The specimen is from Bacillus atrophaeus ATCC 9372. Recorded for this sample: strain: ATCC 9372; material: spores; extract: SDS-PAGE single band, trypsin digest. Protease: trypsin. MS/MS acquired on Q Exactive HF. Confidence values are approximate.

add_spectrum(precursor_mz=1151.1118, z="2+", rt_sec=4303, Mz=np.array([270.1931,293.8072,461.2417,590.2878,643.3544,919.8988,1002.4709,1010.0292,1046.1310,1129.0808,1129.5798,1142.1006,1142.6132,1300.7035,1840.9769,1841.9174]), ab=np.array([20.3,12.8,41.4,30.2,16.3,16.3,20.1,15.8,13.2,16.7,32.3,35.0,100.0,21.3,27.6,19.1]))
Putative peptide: IRFPETSGIGIKPVSEEGTQR, fairly high, 90%
PTMs: none
Molecular formula: C100H165N29O33
Calculated monoisotopic mass: 2300.2125 Da
Mass error: -1.5 ppm
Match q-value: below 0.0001
Residues whose order the peaks leave open: I1-R2, F3-E5, T6-I9, G10-K12, P13-E16, G18-R21
Matched peaks: precursor-NH3 2+ 1142.6132, y4 461.2417, precursor-H2O 2+ 1142.1006, y5 590.2878, b17 1840.9769, y12 1300.7035, b2 270.1931, y9 1002.4709, b5 643.3544